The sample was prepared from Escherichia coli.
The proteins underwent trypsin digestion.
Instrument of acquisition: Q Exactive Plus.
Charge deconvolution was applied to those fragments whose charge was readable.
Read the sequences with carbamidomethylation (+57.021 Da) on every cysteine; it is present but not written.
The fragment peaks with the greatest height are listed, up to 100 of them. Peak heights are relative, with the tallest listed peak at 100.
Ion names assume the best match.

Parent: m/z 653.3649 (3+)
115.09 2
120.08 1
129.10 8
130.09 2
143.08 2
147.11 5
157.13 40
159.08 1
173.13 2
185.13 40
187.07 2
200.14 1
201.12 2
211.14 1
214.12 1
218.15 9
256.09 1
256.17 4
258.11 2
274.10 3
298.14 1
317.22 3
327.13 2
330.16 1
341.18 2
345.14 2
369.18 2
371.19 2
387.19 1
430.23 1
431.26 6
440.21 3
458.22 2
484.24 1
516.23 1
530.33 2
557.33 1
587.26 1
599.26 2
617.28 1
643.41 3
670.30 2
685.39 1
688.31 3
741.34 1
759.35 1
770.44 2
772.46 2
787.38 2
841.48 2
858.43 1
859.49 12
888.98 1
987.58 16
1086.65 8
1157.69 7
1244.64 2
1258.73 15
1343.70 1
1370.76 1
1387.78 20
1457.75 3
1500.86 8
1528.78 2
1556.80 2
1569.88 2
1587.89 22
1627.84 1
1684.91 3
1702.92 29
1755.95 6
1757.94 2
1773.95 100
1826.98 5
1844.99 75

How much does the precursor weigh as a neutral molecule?
1957.073 Da, which is the difference m/z − 1.00728 multiplied by 3.

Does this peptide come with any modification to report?
No, nothing to report.

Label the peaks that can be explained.
y1 147.11, y2 218.15, y3 317.22, y4 431.26, y5 530.33, y6 643.41, y7 772.46, y8 859.49, y9 987.58, y10 1086.65, y11 1157.69, y12 1258.73, y13 1387.78, y14 1500.86, y15 1587.89, y16 1702.92, y17 1773.95, y18 1844.99, b2 185.13, b3 256.17, b4 371.19, b5 458.22, y1-H2O 129.10, y1-NH3 130.09, y2-H2O 200.14, y2-NH3 201.12, y8-H2O 841.48, y13-NH3 1370.76, y13-H2O 2+ 685.39, y15-H2O 1569.88, y16-H2O 1684.91, y17-H2O 1755.95, y18-H2O 1826.98, b5-H2O 440.21, a2 157.13, a5 430.23, int AA-CO 115.09, int AA 143.08, int AD-CO 159.08, int AD 187.07, int VN 214.12, int ADS-H2O 256.09, int AAD 258.11, int ADS 274.10, int SIE 330.16, int AADS 345.14, int ADSI 387.19

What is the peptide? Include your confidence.
1. IAADSIETAVKSELVNVAK (0.99)

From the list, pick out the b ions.
b2, b3, b4 and b5.

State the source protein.
Trigger factor (tig, P0A851), residues 19 to 37.

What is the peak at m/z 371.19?
Peak at m/z 371.19, assigned b4: the first 4 residues (IAAD), charge 1+.

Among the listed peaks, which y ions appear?
y1, y2, y3, y4, y5, y6, y7, y8, y9, y10, y11, y12, y13, y14, y15, y16, y17 and y18.